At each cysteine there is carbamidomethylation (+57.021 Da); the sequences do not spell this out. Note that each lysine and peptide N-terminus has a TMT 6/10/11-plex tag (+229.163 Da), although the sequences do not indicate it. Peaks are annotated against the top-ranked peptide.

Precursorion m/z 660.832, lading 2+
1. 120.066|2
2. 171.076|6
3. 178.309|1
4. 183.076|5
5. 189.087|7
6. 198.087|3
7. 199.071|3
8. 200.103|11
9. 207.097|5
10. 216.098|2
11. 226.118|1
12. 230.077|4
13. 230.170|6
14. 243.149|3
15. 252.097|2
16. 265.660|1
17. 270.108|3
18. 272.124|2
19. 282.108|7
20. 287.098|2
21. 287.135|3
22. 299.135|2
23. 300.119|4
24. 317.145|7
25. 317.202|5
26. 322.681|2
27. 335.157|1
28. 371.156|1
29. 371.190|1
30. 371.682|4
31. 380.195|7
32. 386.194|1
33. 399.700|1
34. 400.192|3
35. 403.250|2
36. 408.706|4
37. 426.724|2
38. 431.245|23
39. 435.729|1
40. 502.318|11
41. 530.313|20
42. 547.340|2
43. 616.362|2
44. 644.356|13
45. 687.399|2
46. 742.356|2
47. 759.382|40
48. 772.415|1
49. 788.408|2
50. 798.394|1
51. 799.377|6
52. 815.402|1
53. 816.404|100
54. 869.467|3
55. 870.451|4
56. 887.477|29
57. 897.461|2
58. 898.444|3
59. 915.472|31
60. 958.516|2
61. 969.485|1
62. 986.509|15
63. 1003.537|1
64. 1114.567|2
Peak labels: 120.066 is y1; 207.097 is y2; 335.157 is y3; 317.202 is b1; 431.245 is b2; 530.313 is b3; 644.356 is b4; 759.382 is b5; 816.404 is b6; 915.472 is b7; 986.509 is b8; 1114.567 is b9; 189.087 is y2-H2O; 317.145 is y3-H2O; 742.356 is b5-NH3; 798.394 is b6-H2O; 799.377 is b6-NH3; 897.461 is b7-H2O; 898.444 is b7-NH3; 969.485 is b8-NH3; 403.250 is a2; 502.318 is a3; 616.362 is a4; 788.408 is a6; 887.477 is a7; 958.516 is a8; 198.087 is internal QS-H2O; 200.103 is internal AQ; 216.098 is internal QS; 230.077 is internal ND; 272.124 is internal DGV; 287.098 is internal NDG; 287.135 is internal AQS; 230.170 is cleaved tag
Call: SNVNDGVAQST (0.99)
Modifications: only the fixed ones | Formula: C50[13C]4H90N15[15N]O22 | Explained intensity: 82% | Cleavages seen: 10 of 10 | From protein: Triosephosphate isomerase (Tpi1, P17751) | Protein positions: 195-205 | Protein's organism: Mus musculus | Neutral mass: 1319.649 Da | Specificity: one end was not made by the enzyme | Order not shown by the fragments: none

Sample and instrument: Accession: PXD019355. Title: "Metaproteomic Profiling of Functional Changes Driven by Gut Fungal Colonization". The sample derives from Mus musculus. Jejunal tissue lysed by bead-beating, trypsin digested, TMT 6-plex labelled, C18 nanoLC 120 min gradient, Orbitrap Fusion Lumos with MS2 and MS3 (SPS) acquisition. The sample: material: jejunal tissue. The digesting enzyme was trypsin. The fragmentation method was HCD, and the measurements were made on Orbitrap Fusion Lumos.